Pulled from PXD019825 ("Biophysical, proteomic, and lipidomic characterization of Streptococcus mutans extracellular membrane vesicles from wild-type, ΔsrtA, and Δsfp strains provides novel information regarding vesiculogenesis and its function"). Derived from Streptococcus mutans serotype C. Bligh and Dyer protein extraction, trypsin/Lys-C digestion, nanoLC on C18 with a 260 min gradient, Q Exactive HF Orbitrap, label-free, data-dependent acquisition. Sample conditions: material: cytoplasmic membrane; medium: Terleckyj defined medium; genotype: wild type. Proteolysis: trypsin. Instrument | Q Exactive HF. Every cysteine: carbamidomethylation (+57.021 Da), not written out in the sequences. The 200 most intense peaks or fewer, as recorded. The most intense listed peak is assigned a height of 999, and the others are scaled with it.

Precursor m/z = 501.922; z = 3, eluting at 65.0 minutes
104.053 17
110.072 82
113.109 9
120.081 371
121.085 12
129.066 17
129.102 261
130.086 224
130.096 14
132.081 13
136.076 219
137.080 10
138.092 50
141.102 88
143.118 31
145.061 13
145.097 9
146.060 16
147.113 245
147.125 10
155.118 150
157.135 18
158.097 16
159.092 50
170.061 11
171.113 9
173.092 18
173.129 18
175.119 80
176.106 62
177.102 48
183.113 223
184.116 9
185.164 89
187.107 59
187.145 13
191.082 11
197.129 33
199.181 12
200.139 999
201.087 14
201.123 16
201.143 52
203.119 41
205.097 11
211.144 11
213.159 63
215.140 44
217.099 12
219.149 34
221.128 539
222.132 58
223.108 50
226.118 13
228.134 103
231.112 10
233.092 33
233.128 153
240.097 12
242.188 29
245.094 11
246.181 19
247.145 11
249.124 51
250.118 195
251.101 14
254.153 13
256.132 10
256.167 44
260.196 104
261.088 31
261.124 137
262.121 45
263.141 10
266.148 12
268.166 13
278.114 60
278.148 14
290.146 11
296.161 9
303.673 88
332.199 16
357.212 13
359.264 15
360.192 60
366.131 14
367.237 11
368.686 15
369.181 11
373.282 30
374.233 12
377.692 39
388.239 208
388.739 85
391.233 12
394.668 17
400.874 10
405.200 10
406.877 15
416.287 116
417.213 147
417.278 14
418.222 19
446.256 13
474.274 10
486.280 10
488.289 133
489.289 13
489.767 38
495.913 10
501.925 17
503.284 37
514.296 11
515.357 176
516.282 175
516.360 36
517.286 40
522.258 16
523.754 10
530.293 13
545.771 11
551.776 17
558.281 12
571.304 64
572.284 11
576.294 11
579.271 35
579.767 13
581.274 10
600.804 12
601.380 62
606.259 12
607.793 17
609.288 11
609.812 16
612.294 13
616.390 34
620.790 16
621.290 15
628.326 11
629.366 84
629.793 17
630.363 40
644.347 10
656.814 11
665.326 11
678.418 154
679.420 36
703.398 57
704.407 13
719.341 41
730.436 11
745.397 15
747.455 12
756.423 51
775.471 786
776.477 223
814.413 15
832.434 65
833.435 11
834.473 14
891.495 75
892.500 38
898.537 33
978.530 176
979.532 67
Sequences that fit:
1. TFNYSGSMKDLLK	99%
PTMs: none
Bond coverage: 9 of 12
Species: Streptococcus mutans
Precursor neutral mass: 1502.744 Da
Assigned peaks:
- imm M, 104.053
- imm F, 120.081
- imm F 13C, 121.085
- y(1)-H2O, 129.102
- y(1)-NH3, 130.086
- imm Y, 136.076
- imm Y 13C, 137.080
- y(1), 147.113
- y(3) 2+, 187.145
- a(2), 221.128
- a(2) 13C, 222.132
- b(2)-H2O, 231.112
- y(2)-H2O, 242.188
- b(2), 249.124
- y(2), 260.196
- int(KDL), 357.212
- y(3), 373.282
- y(6) 2+, 374.233
- y(8) 2+, 446.256
- y(9) 2+, 489.767
- precursor-H2O 3+, 495.913
- precursor 3+, 501.925
- y(10) 2+, 571.304
- y(11) 2+, 628.326
- y(6), 747.455
- y(7), 834.473
- y(8), 891.495
- y(8) 13C, 892.500
- y(9), 978.530
- y(9) 13C, 979.532
Apparently also in the isolation window: NLPYVGVLK, charge 2, m/z 501.80; its peaks: b(2) 228.134, y(3) 359.264, y(4) 416.287, y(5) 515.357, y(6) 678.418, y(7) 775.471